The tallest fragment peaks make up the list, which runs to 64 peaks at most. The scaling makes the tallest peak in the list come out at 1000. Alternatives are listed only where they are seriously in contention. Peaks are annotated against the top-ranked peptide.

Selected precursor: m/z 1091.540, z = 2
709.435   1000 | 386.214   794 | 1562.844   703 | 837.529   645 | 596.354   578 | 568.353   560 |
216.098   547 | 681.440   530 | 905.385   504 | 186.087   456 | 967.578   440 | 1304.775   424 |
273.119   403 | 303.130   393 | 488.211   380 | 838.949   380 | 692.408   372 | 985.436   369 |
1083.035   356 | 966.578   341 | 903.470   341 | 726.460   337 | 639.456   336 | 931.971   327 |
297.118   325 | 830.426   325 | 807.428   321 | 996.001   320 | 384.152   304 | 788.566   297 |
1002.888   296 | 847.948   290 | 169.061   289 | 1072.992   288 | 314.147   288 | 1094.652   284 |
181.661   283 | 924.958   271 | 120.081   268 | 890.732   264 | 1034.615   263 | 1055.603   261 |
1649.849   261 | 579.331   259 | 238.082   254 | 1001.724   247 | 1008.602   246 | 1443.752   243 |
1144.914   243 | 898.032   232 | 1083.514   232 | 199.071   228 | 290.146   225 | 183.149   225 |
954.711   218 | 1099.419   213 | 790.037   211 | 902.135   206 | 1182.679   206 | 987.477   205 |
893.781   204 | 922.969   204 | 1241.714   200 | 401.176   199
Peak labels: b_3 386.21; b_5 596.35; b_6 709.44; b_7 837.53; b_8 966.58; b_9 1094.65; b_15++ 838.95; y_3-H2O 303.13; y_5-H2O 488.21; b_5-NH3 579.33; b_6-NH3 692.41; b_15-NH3++ 830.43; b_17-NH3++ 922.97; a_6 681.44; precursor-NH3++ 1083.04; int SQG 273.12; int QGQ 314.15; immonium F 120.08
Leading candidate: QTRPILKEQSSSSFSQGQSS
Reliability: 90%
Modified residues: none | Formula: C90H148N28O35 | Share of listed intensity explained: 36% | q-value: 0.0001 | Species: Homo sapiens | Stretches of unproven order: Q1-R3, P4-I5, S10-S15, Q16-S20

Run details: Source organism: Mus musculus. Recorded for this sample: material: keratinocytes; genotype: Cre-inducible TurboID-MAP3K1 transgenic. Proteins were subjected to digestion with trypsin. Measured on Orbitrap Eclipse (HCD).